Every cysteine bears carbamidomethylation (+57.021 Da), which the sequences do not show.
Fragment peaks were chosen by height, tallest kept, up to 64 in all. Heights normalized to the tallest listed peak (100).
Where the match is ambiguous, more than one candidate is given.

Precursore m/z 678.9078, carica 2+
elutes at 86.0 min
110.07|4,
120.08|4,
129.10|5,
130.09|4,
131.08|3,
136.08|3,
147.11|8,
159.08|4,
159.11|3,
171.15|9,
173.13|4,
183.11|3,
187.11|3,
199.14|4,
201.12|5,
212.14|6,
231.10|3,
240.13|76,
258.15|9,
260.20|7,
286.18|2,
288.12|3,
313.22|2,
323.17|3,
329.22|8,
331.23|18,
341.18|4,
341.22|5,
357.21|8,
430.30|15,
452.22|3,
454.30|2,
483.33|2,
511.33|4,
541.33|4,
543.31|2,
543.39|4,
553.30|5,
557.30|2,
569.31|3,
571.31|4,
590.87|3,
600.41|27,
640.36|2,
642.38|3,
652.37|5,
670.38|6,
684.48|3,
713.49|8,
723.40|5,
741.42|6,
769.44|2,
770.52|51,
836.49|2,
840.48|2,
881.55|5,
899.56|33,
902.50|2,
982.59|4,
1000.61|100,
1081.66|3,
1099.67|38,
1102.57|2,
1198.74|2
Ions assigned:
147.11  y1
260.20  y2
331.23  y3
430.30  y4
543.39  y5
600.41  y6
713.49  y7
770.52  y8
899.56  y9
1000.61  y10
1099.67  y11
1198.74  y12
159.08  b2
258.15  b3
357.21  b4
129.10  y1-H2O
130.09  y1-NH3
313.22  y3-H2O
881.55  y9-H2O
982.59  y10-H2O
1081.66  y11-H2O
541.33  y11-H2O^2
590.87  y12-H2O^2
240.13  b3-H2O
131.08  a2
329.22  a4
159.11  internal SV-CO
171.15  internal VV-CO
173.13  internal VT-CO
183.11  internal VT-H2O
187.11  internal SV
199.14  internal VV
201.12  internal VT
231.10  internal TE
286.18  internal SVV
288.12  internal TEG
341.22  internal GLGL
Match: ASVVTEGLGLVALK (0.99)
Mods: none
Formula: C61H109N15O19
Monoisotopic mass: 1355.8024 Da
Share of listed intensity explained: 84%
Cleavages seen: 12 of 13
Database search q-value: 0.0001
Taxon: Pisum sativum
Precursor neutral mass: 1355.801 Da
Order taken from the database: A1-S2

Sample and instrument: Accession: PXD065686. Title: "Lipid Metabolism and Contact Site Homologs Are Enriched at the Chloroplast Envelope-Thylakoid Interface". This one is from Lathyrus oleraceus. Sample conditions: material: chloroplast membrane fraction; extract: sucrose gradient membrane fraction, in-gel tryptic digest. Cleavage enzyme: trypsin. Spectra from Orbitrap Eclipse.